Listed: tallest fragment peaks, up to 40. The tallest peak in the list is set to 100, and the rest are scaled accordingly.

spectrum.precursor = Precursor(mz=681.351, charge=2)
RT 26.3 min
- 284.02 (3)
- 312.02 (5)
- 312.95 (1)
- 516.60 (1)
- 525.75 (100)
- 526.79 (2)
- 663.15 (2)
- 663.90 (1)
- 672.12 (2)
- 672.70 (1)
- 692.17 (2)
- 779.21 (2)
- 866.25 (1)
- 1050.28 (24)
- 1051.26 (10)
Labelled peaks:
y3-17	312.02
prec-18(2+)	672.12
Candidate: AAAPGGSAQPAGPGPR
Est. probability: 60%
Not ruled out: -

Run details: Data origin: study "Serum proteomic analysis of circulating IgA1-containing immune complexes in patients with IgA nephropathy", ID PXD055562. Sample origin: Homo sapiens. Cleavage enzyme: trypsin. The peptides were measured on LTQ Orbitrap Velos. MS2 resolution: low (0.5 m/z tolerance).